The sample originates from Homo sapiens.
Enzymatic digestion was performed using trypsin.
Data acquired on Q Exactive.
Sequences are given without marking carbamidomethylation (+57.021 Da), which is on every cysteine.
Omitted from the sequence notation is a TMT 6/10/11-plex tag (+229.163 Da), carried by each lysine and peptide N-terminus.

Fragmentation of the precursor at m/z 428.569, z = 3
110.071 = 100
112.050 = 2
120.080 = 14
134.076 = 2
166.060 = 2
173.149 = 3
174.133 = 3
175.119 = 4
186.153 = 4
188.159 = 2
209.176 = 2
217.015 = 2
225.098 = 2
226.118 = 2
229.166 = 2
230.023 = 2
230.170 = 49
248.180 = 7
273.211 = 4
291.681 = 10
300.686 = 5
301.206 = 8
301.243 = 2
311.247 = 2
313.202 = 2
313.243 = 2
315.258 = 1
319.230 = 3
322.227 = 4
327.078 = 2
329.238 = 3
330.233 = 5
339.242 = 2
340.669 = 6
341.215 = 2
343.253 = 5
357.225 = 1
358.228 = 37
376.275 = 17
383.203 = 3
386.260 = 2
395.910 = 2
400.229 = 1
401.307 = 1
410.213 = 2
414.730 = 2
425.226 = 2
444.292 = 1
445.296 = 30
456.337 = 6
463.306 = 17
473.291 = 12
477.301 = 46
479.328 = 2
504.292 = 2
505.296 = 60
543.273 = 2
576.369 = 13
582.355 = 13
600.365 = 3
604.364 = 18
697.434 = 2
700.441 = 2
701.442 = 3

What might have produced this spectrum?
AGFVHS[+79.9663]K, 99%

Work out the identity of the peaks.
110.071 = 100 imm(H)
112.050 = 2 unknown
120.080 = 14 imm(F)
134.076 = 2 unknown
166.060 = 2 unknown
173.149 = 3 unknown
174.133 = 3 unknown
175.119 = 4 unknown
186.153 = 4 unknown
188.159 = 2 unknown
209.176 = 2 unknown
217.015 = 2 unknown
225.098 = 2 unknown
226.118 = 2 unknown
229.166 = 2 unknown
230.023 = 2 unknown
230.170 = 49 tag ion
248.180 = 7 unknown
273.211 = 4 a(1)
291.681 = 10 y(3)-H3PO4++
300.686 = 5 unknown
301.206 = 8 b(1)
301.243 = 2 unknown
311.247 = 2 unknown
313.202 = 2 unknown
313.243 = 2 unknown
315.258 = 1 unknown
319.230 = 3 unknown
322.227 = 4 unknown
327.078 = 2 unknown
329.238 = 3 unknown
330.233 = 5 a(2)
339.242 = 2 unknown
340.669 = 6 y(3)++
341.215 = 2 y(4)-H3PO4++
343.253 = 5 unknown
357.225 = 1 unknown
358.228 = 37 b(2)
376.275 = 17 y(1)
383.203 = 3 unknown
386.260 = 2 unknown
395.910 = 2 p-H3PO4+++
400.229 = 1 unknown
401.307 = 1 unknown
410.213 = 2 unknown
414.730 = 2 unknown
425.226 = 2 unknown
444.292 = 1 unknown
445.296 = 30 y(2)-H3PO4
456.337 = 6 unknown
463.306 = 17 unknown
473.291 = 12 unknown
477.301 = 46 a(3)
479.328 = 2 unknown
504.292 = 2 unknown
505.296 = 60 b(3)
543.273 = 2 y(2)
576.369 = 13 a(4)
582.355 = 13 y(3)-H3PO4
600.365 = 3 unknown
604.364 = 18 b(4)
697.434 = 2 unknown
700.441 = 2 unknown
701.442 = 3 unknown

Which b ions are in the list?
b1, b2, b3 and b4.

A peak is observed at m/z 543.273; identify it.
m/z 543.273: y(2), the last 2 residues (SK), charge 1+.

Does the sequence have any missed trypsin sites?
Zero missed sites.